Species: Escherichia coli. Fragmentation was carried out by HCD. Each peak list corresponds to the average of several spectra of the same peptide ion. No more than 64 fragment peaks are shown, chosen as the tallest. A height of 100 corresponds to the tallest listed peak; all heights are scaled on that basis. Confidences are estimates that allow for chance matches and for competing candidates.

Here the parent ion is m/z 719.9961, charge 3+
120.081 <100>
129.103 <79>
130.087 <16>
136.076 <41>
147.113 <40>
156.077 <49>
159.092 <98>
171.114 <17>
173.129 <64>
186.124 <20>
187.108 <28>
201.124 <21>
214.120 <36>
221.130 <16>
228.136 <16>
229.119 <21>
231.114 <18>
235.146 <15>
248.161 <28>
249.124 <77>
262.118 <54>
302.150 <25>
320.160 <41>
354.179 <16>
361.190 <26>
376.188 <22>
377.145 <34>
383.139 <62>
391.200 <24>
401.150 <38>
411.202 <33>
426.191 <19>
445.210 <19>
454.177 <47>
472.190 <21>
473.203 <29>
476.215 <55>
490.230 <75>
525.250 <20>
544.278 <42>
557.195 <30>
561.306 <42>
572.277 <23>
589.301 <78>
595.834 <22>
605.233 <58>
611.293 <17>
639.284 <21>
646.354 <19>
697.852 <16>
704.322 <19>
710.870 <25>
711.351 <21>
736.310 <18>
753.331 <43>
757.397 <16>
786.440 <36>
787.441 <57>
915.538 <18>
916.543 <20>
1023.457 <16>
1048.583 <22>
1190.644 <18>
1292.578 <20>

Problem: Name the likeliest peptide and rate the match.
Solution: LGWSQYHDTGFINNNGPTH, near certain, 99%

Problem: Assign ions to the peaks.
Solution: y1 = 156.077, y3 = 354.179, y4 = 411.202, y5 = 525.250, y6 = 639.284, y7 = 753.331, b2 = 171.114, b11 = 1292.578, y7-NH3 = 736.310, imm. F = 120.081, imm. Y = 136.076, imm. W = 159.092

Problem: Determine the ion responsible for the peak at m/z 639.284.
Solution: The ion at m/z 639.284 is y6, corresponding to the last 6 residues (NNGPTH), charge 1+.